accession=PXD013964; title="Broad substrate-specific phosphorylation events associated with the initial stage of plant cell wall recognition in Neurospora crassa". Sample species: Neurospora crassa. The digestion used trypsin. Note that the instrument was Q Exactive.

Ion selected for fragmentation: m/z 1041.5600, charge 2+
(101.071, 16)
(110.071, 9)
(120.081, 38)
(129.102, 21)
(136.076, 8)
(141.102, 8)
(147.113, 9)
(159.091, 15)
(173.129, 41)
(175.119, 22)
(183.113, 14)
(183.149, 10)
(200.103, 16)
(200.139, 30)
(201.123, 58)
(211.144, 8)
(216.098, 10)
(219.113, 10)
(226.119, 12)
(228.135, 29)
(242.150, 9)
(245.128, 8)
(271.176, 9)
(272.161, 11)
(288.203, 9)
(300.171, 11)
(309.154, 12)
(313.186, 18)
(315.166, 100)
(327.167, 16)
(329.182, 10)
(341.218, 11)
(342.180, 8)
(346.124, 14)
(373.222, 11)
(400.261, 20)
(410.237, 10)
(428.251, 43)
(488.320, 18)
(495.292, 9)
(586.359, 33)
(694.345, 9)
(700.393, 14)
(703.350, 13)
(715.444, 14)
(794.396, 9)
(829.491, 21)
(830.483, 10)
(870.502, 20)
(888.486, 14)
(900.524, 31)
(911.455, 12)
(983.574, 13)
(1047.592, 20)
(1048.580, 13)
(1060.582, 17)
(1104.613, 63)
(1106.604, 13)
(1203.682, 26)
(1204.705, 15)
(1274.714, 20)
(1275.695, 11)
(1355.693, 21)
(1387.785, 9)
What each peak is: y1+ +K = 147.113 | y7+ = 911.455 | y11+ = 1355.693 | b2+ +SI = 201.123 | b3+ +N = 315.166 | b4+ +I = 428.251 | y1-H2O+ = 129.102 | b2-H2O+ = 183.113 | b4-H2O+ = 410.237 | a2+ = 173.129 | int(INI) = 341.218 | immonium F = 120.081 | immonium W = 159.091
ID: SINIIWPSFIFENNLFK 0.90
Mods: none | Calculated mass: 2081.0986 Da | Matched intensity: 33% | From protein: EDC4-like protein pdc1 beta-propeller domain-containing protein (NCU05375, V5IPU5) | Protein's organism: Neurospora crassa | Order not fixed by the main ion series: S1-I2, I5-W6, P7-I10, F11-F16